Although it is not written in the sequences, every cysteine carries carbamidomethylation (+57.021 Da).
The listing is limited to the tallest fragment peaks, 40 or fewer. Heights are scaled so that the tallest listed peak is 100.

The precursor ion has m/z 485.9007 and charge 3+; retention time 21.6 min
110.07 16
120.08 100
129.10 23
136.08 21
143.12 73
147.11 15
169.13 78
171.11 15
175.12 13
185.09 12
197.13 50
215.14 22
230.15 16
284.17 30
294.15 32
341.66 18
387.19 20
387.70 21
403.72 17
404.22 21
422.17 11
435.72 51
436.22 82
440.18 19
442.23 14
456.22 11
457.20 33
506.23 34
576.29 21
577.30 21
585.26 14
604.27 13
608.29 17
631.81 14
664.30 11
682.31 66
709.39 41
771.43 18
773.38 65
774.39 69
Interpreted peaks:
mz,ion
147.11,y(1)
284.17,y(2)
456.22,y(4)
585.26,y(5)
682.31,y(6)
341.66,y(6) 2+
171.11,b(2)
129.10,y(1)-H2O
664.30,y(6)-H2O
143.12,a(2)
457.20,int PSGTN
604.27,int PSGTNF
110.07,imm H
120.08,imm F
Potential peptides:
- GLPSGTNFPEGDHK [probable]
Formula: C63H94N18O22 | Share of listed intensity explained: 35% | Backbone bonds with an ion: 6 of 13 | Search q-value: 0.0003 | Protein's organism: Xenopus laevis | Observed mass: 1454.680 Da

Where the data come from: The sample derives from Xenopus laevis. Sample details: material: calvaria bone (frontoparietal); time: stage NF60 (metamorphic tadpole). Protease: trypsin. Mass spectrometer: Q Exactive HF-X. Fragmentation method: HCD.